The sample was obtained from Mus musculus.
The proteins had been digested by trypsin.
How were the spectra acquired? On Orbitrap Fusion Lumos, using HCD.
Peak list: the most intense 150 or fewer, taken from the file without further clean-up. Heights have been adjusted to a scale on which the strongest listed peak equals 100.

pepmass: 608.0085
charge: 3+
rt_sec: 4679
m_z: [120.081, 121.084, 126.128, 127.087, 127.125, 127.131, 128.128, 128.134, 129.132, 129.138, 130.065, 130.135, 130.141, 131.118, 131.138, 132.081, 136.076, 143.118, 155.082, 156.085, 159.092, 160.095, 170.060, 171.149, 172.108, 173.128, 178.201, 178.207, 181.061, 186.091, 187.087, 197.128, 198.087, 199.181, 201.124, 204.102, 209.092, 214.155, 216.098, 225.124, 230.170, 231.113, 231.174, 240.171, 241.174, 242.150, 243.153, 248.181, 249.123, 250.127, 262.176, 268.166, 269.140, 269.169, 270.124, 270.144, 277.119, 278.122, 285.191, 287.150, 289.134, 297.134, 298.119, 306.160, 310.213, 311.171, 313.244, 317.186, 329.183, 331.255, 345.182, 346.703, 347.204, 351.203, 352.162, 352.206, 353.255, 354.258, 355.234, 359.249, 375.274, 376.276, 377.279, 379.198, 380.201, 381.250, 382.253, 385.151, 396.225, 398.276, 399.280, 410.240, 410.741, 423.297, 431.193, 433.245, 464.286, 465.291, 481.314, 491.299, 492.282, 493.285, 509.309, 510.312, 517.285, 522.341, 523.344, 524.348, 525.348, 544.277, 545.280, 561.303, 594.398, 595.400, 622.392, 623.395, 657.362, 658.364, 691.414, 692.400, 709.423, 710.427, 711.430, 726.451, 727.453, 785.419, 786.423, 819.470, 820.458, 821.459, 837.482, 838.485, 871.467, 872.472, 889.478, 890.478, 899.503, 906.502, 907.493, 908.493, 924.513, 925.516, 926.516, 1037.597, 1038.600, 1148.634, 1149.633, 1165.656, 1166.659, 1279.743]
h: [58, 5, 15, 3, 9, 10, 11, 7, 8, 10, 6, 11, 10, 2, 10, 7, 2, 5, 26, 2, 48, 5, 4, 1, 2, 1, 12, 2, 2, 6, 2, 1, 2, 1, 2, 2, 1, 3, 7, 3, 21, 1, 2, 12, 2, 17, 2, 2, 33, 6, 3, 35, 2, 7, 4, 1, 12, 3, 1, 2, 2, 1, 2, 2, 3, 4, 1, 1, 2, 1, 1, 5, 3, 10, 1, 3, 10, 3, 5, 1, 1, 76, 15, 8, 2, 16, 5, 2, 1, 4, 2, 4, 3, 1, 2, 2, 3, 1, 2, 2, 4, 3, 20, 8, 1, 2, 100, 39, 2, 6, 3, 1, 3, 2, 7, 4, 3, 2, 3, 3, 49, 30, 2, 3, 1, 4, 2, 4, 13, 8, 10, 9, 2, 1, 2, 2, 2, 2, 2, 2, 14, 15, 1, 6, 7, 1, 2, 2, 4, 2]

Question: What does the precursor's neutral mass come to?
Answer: 1821.004 Da, i.e. (m/z − 1.00728) × 3.

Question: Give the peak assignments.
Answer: 120.081 is imm. F, 121.084 is imm. F isotope, 126.128 is reporter ion, 127.087 is PG-CO internal, 127.125 is reporter ion, 127.131 is reporter ion, 128.128 is reporter ion, 128.134 is reporter ion, 129.132 is reporter ion, 129.138 is reporter ion, 130.135 is reporter ion, 130.141 is reporter ion, 131.138 is reporter ion, 155.082 is PG internal, 156.085 is PG internal isotope, 159.092 is imm. W, 160.095 is imm. W isotope, 173.128 is LS-CO internal, 198.087 is SQ-H2O internal, 201.124 is LS internal, 214.155 is LQ-CO internal, 216.098 is SQ internal, 230.170 is whole tag, 231.174 is whole tag isotope, 242.150 is LQ internal, 243.153 is LQ internal isotope, 249.123 is a2, 250.127 is a2 isotope, 262.176 is y2++, 268.166 is PGI internal, 269.169 is PGI internal isotope, 277.119 is b2, 278.122 is b2 isotope, 311.171 is QLS-H2O internal, 329.183 is QLS internal, 346.703 is y3-NH3++, 347.204 is y3-NH3++ isotope, 355.234 is ILQ internal, 359.249 is y1-NH3, 376.276 is y1, 377.279 is y1 isotope, 381.250 is PGIL internal, 382.253 is PGIL internal isotope, 431.193 is b4, 509.309 is PGILQ internal, 510.312 is PGILQ internal isotope, 523.344 is y2, 524.348 is y2 isotope, 525.348 is y2 2nd isotope, 544.277 is b5, 545.280 is b5 isotope, 622.392 is PGILQL internal, 623.395 is PGILQL internal isotope, 657.362 is b6, 658.364 is b6 isotope, 691.414 is y3-H2O, 692.400 is y3-NH3, 709.423 is y3, 710.427 is y3 isotope, 711.430 is y3 2nd isotope, 785.419 is b7, 786.423 is b7 isotope, 819.470 is y4-H2O, 820.458 is y4-NH3, 821.459 is y4-NH3 isotope, 837.482 is y4, 838.485 is y4 isotope, 906.502 is y5-H2O, 907.493 is y5-NH3, 908.493 is y5-NH3 isotope, 924.513 is y5, 925.516 is y5 isotope, 926.516 is y5 2nd isotope, 1037.597 is y6, 1038.600 is y6 isotope, 1148.634 is y7-NH3, 1165.656 is y7

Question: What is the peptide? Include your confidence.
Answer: FEPGILQLSQWFK[TMT6plex]
Estimated probability: 0.99

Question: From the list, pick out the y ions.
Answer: y1, y2, y3, y4, y5, y6 and y7.

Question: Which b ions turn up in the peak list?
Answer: b2, b4, b5, b6 and b7.